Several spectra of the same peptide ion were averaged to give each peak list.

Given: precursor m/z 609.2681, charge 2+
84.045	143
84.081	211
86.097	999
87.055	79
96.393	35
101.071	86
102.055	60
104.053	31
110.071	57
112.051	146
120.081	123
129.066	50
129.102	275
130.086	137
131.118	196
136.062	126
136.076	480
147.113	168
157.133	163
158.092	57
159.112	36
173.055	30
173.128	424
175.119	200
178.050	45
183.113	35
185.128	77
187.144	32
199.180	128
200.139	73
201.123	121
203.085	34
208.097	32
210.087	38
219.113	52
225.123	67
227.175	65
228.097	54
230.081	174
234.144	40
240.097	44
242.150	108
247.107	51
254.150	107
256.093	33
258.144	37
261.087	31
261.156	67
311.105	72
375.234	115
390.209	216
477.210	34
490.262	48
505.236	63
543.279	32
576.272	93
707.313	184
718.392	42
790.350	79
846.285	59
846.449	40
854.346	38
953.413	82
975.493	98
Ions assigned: 175.12 [y1 +R], 390.21 [y4 +SGA], 505.24 [y5 +D], 576.27 [y6 +A], 707.31 [y7 +M], 854.35 [y8 +M[+15.9949]], 201.12 [b2 +SI], 158.09 [y1-NH3], 790.35 [y8-CH4SO], 953.41 [y9-CH4SO], 183.11 [b2-H2O], 173.13 [a2], 101.07 [int(GA-CO)], 129.07 [int(GA)], 203.09 [int(MA)], 311.11 [int(YM[+15.9949])], 86.10 [L/I immonium], 104.05 [M immonium], 136.08 [Y immonium]
Peptide: SIYM[+15.9949]MADSGAR
Match confidence: good
Next best: -
Modified residues: oxidation on M4 | Calculated monoisotopic mass: 1216.5216 Da | Bond coverage: 7 of 10 | Taxon: Escherichia coli

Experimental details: Species sampled: Escherichia coli. MS/MS fragmentation: HCD.